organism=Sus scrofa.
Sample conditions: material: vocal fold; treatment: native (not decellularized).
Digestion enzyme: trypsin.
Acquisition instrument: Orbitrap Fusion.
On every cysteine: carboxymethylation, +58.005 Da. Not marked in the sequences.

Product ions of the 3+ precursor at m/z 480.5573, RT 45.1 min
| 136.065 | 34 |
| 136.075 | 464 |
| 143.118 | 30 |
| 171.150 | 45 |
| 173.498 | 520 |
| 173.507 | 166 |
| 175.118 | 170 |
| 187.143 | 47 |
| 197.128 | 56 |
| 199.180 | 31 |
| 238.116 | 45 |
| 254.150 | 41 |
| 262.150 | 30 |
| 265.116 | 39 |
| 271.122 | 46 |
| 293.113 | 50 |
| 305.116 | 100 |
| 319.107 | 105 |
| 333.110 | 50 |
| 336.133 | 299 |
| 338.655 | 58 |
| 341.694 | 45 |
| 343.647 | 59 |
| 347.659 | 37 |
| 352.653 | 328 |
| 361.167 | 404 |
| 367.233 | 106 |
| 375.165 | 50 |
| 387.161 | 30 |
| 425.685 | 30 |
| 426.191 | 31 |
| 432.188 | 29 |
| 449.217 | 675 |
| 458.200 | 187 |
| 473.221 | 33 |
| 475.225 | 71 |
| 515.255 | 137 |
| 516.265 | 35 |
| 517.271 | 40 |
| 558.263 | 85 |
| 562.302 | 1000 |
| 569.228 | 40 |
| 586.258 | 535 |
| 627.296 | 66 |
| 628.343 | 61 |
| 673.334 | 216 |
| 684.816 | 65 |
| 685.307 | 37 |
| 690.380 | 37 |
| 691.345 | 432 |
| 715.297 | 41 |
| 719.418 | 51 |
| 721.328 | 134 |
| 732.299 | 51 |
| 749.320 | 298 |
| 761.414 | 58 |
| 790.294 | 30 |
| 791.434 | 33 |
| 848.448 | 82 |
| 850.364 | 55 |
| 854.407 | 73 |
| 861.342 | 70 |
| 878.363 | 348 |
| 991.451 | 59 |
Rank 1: ADRDQYELLCR
Match probability: 99%
Modified residues: only the fixed ones | Elemental formula: C59H94N18O22S | Error: -0.7 ppm | Intensity explained: 65% | Bonds covered: 9 of 10 | Stretches of unproven order: R3-D4
Ions assigned: 136.08 (imm Y), 175.12 (y1), 265.12 (internal-YE-CO), 293.11 (internal-YE), 319.11 (y2-NH3), 336.13 (y2), 375.17 (b6^2+), 387.16 (internal-DRD), 432.19 (y3-NH3), 449.22 (y3), 458.20 (b4), 558.26 (a5), 562.30 (y4), 569.23 (b5-NH3), 586.26 (b5), 627.30 (y9^2+), 673.33 (y5-H2O), 684.82 (y10^2+), 691.35 (y5), 721.33 (a6), 732.30 (b6-NH3), 749.32 (b6), 850.36 (a7), 854.41 (y6), 861.34 (b7-NH3), 878.36 (b7), 991.45 (b8)